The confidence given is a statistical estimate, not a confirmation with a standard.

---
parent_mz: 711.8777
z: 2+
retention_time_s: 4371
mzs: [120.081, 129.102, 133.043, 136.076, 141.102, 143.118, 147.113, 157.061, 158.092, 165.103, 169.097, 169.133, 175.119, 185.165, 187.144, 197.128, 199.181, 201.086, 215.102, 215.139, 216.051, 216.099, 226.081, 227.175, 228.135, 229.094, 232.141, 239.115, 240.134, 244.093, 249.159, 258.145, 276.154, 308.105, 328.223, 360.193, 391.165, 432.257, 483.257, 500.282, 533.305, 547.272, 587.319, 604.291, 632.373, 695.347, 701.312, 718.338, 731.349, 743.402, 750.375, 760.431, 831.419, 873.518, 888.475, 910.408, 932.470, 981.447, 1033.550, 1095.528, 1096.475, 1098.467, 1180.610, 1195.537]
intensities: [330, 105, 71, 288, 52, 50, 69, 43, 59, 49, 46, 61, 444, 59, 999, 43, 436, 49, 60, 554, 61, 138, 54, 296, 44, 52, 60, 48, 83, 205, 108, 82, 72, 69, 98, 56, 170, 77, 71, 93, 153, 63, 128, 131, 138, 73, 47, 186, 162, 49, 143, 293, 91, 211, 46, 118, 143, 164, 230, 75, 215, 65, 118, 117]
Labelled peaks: 129.102: y1-H2O, 136.076: immonium Y, 147.113: y1, 187.144: a2, 197.128: b2-H2O, 215.139: b2, 229.094: NGG internal, 258.145: y2-H2O, 276.154: y2, 328.223: b3, 547.272: y5, 604.291: y6, 701.312: y7-NH3, 718.338: y7, 831.419: y8, 932.470: y9, 1095.528: y10
Possible identities:
1. TLLYTINGGVDEK	0.99
PTMs: none | Formula: C63H103N15O22 | Calculated monoisotopic mass: 1421.7402 Da | Precursor error: +0.4 ppm | Protein match: Formate acetyltransferase (pflB, B4EV98) | Protein positions: 442-454 | Protein's organism: Proteus mirabilis | Residues the ladder does not order: T1-L2, G9-D11
Further peaks fit a co-eluting peptide: NEFC[Carbamidomethyl]IQVTGTVR/2 at m/z 712.35, with 175.119: y1, 244.093: b2, 432.257: y4, 533.305: y5, 632.373: y6, 760.431: y7, 873.518: y8, 1033.550: y9, 1180.610: y10

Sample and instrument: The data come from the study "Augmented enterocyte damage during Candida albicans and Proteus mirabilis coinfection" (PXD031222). Species listed for the study: Candida albicans and Proteus mirabilis HI4320. Conditions of this sample: strain: HI4320; medium: KBM cell culture medium; treatment: none (unconditioned medium); time: 5 h. Protein digestion was performed with trypsin. Instrument of acquisition: Q Exactive HF.